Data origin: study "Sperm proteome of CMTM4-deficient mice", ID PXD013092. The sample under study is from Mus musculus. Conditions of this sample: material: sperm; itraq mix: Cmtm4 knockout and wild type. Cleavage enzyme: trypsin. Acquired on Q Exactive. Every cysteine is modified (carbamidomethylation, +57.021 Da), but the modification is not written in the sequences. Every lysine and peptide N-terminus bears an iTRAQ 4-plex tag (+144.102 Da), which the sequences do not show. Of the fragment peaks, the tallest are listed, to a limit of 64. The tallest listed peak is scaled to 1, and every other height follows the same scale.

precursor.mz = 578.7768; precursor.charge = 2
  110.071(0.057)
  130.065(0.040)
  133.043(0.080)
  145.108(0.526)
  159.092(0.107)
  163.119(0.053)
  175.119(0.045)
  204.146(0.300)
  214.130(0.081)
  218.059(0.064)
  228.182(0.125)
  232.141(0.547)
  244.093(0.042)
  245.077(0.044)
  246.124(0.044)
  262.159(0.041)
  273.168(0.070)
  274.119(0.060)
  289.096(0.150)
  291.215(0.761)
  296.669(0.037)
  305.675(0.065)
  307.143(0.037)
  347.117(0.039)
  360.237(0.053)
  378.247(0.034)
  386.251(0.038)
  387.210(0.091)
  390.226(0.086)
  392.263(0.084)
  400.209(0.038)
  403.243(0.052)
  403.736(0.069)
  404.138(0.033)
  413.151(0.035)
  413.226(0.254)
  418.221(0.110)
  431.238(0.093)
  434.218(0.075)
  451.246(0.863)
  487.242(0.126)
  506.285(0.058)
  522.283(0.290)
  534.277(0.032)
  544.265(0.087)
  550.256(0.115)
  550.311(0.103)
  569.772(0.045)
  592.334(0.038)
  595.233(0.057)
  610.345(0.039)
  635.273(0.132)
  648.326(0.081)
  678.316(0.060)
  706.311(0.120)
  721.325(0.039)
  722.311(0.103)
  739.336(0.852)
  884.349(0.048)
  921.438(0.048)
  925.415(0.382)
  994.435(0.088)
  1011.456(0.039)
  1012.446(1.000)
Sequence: SWCGACK (very high)
Error: -1.6 ppm
Matched intensity: 62%
Cleavages seen: 5 of 6
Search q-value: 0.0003
Protein's organism: Mus musculus
Neutral mass: 1155.539 Da
Labelled peaks:
y1	291.215
y2	451.246
y3	522.283
y5	739.336
y6	925.415
b1	232.141
b2	418.221
b4	635.273
b5	706.311
y2-NH3	434.218
y5-NH3	722.311
b2-H2O	400.209
a1	204.146
a2	390.226
a3	550.256
a5	678.316
precursor-H2O²⁺	569.772
internal CG	218.059
internal CGA	289.096
internal WC	347.117
internal WCG	404.138
imm C(cam)	133.043
imm W	159.092
whole tag	145.108